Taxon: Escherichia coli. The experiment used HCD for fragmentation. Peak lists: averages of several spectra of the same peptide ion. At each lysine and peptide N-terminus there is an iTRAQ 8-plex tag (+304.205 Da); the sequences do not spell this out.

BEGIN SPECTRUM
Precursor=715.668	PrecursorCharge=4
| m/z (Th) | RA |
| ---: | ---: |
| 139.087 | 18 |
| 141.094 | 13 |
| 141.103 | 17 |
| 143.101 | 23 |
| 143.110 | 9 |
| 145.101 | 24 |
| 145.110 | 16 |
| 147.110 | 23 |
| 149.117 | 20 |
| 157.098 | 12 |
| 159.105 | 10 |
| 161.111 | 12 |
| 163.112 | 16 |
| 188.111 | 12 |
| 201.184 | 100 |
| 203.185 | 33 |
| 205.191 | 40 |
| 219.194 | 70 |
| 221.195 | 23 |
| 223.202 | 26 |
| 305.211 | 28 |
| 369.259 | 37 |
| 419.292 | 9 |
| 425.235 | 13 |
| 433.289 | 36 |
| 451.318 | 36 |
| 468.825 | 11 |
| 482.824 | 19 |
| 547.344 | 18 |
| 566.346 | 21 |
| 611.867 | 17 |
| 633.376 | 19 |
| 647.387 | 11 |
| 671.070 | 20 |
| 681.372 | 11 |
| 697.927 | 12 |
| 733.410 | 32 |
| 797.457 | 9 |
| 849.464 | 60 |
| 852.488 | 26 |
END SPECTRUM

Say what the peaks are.
m/z 305.211: intact tag
m/z 369.259: b1++
m/z 425.235: y5++
m/z 433.289: b2++
m/z 451.318: y1
m/z 482.824: b3++
m/z 547.344: b4++
m/z 566.346: y2
m/z 611.867: b5++
m/z 633.376: b9+++
m/z 647.387: b6++
m/z 671.070: b10+++
m/z 681.372: y3
m/z 697.927: y7++
m/z 733.410: b8++
m/z 849.464: y5

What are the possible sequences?
#1 KQVEEAGDKLPADDK (99%)